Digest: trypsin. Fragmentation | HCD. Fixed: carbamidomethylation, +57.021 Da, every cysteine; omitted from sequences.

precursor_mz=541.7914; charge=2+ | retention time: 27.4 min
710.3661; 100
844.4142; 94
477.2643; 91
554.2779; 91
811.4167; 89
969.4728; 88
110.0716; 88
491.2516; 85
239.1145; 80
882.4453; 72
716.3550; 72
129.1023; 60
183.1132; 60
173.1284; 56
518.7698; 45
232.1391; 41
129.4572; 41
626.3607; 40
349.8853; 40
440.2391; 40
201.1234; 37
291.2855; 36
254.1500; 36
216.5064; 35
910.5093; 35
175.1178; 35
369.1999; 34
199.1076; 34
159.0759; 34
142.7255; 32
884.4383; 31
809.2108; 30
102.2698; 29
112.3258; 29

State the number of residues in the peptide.
11 residues long.

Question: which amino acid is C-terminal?
R = arginine.

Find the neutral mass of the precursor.
In daltons, 1081.568, from (m/z − 1.00728) × 2.

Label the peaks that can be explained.
ion	m/z
y1+	175.1178
y2+	232.1391
y3+	369.1999
y4+	440.2391
y5+	554.2779
y7+	710.3661
y8+	811.4167
y9+	882.4453
y10+	969.4728
b2+	201.1234
b2-H2O+	183.1132
b3-H2O+	254.1500
a2+	173.1284
int SA	159.0759
immonium H	110.0716

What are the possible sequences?
LSATGVNAHGR
Conf.: 99%
Alternatives: nothing close

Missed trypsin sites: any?
None.

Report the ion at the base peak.
m/z 710.3661: y7+, the last 7 residues (GVNAHGR), charge 1+.

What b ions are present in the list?
b2.

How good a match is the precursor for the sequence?
The expected m/z is 541.7887, making the error +5.0 ppm.